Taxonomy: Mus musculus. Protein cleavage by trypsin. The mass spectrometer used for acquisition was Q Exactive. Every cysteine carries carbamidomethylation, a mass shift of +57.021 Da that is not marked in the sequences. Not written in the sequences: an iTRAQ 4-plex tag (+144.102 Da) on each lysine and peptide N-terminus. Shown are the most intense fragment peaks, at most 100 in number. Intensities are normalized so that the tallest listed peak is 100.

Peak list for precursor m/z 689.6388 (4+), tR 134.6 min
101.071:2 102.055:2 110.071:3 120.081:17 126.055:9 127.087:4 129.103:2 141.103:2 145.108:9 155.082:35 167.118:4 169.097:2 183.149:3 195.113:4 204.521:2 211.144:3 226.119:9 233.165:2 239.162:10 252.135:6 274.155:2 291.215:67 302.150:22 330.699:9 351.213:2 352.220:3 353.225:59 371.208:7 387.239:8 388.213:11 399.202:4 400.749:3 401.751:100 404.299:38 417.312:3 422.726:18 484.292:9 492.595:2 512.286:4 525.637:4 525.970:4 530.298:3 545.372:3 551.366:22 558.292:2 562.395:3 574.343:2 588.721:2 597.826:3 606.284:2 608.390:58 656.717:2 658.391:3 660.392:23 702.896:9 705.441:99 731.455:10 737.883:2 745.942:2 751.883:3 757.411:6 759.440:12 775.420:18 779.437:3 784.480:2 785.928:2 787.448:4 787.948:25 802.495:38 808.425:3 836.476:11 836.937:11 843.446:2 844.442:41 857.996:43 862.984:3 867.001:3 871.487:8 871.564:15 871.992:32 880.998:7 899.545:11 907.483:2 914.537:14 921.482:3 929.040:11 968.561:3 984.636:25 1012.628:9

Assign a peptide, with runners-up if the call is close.
KQDDS(ph)PPRPIIGPALPPGFIK 99%

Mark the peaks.
291.215: y1, 404.299: y2, 551.366: y3, 608.390: y4, 705.441: y5, 353.225: y5++, 802.495: y6, 401.751: y6++, 660.392: b3, 330.699: b3++, 775.420: b4, 388.213: b4++, 751.883: b10++, 808.425: b11++, 836.937: b12++, 558.292: b12+++, 757.411: b4-H2O, 844.442: b5-H3PO4, 422.726: b5-H3PO4++, 597.826: b8-H3PO4++, 702.896: b10-H3PO4++, 759.440: b11-H3PO4++, 787.948: b12-H3PO4++, 836.476: b13-H3PO4++, 871.992: b14-H3PO4++, 127.087: internal-GP-CO, 141.103: internal-PA-CO, 155.082: internal-GP, 167.118: internal-PP-CO, 169.097: internal-PA, 183.149: internal-PI-CO, 195.113: internal-PP, 211.144: internal-PI, 226.119: internal-GPA, 252.135: internal-PPG, 302.150: internal-PGF, 351.213: internal-PPR, 399.202: internal-PPGF, 512.286: internal-PPGFI, 101.071: Q immonium, 120.081: F immonium, 145.108: cleaved tag

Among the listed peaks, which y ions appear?
y1, y2, y3, y4, y5 and y6.

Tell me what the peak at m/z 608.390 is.
The annotation at m/z 608.390 is y4, which stands for the last 4 residues (GFIK), charge 1+.

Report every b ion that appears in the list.
b3, b4, b10, b11 and b12.

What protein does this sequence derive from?
GPALPP motifs-containing protein 1 (Gpalpp1, Q69ZC8), residues 100 to 120.